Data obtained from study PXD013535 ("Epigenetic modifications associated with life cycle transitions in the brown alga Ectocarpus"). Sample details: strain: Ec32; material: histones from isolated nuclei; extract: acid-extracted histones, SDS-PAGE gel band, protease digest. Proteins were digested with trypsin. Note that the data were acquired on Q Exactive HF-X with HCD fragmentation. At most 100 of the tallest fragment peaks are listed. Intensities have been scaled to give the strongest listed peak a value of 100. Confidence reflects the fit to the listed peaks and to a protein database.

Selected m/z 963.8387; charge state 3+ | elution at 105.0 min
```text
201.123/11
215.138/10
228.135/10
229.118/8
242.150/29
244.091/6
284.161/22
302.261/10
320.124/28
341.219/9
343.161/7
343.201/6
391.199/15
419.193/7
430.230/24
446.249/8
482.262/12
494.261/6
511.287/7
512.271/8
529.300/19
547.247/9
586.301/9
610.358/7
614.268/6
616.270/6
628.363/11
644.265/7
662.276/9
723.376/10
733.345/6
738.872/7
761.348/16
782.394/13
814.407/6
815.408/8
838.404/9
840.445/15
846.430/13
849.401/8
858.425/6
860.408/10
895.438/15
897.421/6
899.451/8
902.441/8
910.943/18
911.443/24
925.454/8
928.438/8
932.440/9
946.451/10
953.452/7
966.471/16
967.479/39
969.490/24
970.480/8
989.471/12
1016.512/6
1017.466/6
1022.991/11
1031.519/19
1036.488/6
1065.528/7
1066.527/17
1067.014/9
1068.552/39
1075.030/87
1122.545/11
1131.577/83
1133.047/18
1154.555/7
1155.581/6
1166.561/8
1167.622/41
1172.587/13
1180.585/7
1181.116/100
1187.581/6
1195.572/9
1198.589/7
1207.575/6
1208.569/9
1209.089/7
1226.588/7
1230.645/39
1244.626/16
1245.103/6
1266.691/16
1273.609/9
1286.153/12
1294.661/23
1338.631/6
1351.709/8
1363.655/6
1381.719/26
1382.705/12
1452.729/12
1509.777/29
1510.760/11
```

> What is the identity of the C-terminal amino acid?
R, arginine.

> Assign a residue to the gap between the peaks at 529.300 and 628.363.
Observed 99.063, residue mass 99.068, matched to valine (V).

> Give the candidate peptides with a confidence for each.
* STLQVVLSQLEQSFSAPVLTAEDRDR, 99%

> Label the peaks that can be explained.
446.249 = y3 | 761.348 = y6 | 586.301 = y10++ | 738.872 = y13++ | 782.394 = y14++ | 846.430 = y15++ | 910.943 = y16++ | 967.479 = y17++ | 1031.519 = y18++ | 1075.030 = y19++ | 1131.577 = y20++ | 1181.116 = y21++ | 1230.645 = y22++ | 1294.661 = y23++ | 430.230 = b4 | 529.300 = b5 | 628.363 = b6 | 902.441 = y16-NH3++ | 1022.991 = y18-NH3++ | 1066.527 = y19-NH3++ | 1122.545 = y20-H2O++ | 1172.587 = y21-NH3++ | 1286.153 = y23-NH3++ | 284.161 = b3-H2O | 511.287 = b5-H2O | 512.271 = b5-NH3 | 610.358 = b6-H2O | 201.123 = int. LS | 215.138 = int. TL | 228.135 = int. QV | 242.150 = int. LQ | 341.219 = int. LQV | 343.201 = int. TLQ | 911.443 = y16++ 13C
Probably co-isolated: FGDVGADVVVESTGIFTSK/2 at m/z 964.49, with 320.124 = b3 | 419.193 = b4 | 482.262 = y4 | 547.247 = b6 | 662.276 = b7 | 840.445 = y8 | 969.490 = y9 | 1068.552 = y10 | 1167.622 = y11 | 1266.691 = y12 | 1381.719 = y13 | 1509.777 = y15